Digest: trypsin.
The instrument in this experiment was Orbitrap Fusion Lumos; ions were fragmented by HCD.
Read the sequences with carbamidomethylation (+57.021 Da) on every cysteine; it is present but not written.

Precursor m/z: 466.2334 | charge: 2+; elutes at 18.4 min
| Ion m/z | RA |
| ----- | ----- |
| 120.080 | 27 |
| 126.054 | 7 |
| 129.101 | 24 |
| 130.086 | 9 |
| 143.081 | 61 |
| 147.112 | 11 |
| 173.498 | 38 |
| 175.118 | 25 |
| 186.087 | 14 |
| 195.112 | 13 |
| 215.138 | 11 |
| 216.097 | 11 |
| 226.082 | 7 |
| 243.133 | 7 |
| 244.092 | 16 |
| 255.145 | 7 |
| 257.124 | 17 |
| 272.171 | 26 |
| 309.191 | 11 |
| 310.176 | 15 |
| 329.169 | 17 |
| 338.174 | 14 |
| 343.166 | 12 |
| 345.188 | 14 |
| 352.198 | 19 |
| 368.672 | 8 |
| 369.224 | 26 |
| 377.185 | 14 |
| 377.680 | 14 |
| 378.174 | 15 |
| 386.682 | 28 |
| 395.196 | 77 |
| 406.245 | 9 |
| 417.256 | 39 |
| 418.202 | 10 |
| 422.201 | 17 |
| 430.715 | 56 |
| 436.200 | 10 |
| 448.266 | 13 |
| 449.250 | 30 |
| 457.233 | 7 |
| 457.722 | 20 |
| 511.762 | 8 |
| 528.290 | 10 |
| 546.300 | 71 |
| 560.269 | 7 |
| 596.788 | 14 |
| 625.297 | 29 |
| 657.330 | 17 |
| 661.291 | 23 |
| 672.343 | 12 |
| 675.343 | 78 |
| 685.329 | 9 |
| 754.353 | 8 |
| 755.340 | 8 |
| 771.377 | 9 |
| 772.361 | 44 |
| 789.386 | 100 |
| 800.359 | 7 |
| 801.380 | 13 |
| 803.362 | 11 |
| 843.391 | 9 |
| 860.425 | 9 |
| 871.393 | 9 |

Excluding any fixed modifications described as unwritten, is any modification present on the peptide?
No, there is none to report.

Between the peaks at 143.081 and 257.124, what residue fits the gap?
Observed difference: 114.043. Matching residue: asparagine (N). Residue mass: 114.043.

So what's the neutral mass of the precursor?
Using (m/z − 1.00728) × 2, the mass is 930.452 Da.

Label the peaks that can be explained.
y(1)-H2O at 129.101, y(1)-NH3 at 130.086, b(2) at 143.081, y(1) at 147.112, int AN at 186.087, int NE-CO at 216.097, int NE-H2O at 226.082, int NE at 244.092, b(3) at 257.124, y(5)-H2O(2+) at 329.169, y(5)(2+) at 338.174, y(6)-NH3(2+) at 386.682, y(6)(2+) at 395.196, y(3) at 417.256, y(7)-NH3(2+) at 422.201, y(7)(2+) at 430.715, p-H2O(2+) at 457.233, p-NH3(2+) at 457.722, y(4)-H2O at 528.290, y(4) at 546.300, y(5)-H2O at 657.330, y(5) at 675.343, y(6)-H2O at 771.377, y(6)-NH3 at 772.361, y(6) at 789.386, y(7)-NH3 at 843.391, y(7) at 860.425

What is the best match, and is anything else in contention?
AANEENRK
Probability: 0.99

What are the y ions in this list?
y1, y3, y4, y5, y6 and y7.